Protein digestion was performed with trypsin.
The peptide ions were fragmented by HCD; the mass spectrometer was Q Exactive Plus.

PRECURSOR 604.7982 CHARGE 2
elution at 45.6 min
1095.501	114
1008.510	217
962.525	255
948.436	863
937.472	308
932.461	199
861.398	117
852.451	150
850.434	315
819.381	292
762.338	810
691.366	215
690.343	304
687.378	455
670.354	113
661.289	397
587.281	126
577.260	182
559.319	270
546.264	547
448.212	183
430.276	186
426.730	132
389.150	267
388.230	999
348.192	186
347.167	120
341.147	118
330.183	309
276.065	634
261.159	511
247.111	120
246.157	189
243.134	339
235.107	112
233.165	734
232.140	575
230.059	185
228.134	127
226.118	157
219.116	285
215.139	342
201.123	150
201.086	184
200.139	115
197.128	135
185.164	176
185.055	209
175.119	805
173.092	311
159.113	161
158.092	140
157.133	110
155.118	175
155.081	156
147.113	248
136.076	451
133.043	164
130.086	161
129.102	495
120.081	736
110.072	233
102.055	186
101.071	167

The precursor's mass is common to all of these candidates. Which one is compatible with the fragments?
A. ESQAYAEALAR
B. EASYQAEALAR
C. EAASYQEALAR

(C)

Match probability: 99%
Ion assignments: Imm-Q at 101.071; a1 at 102.055; Imm-Y at 136.076; y1-NH3 at 158.092; a2 at 173.092; y1 at 175.119; b2 at 201.086; y2 at 246.157; b4-H2O at 341.147; y4 at 430.276; y5 at 559.319; y6-NH3 at 670.354; y6 at 687.378; y7 at 850.434; y8 at 937.472; y9 at 1008.510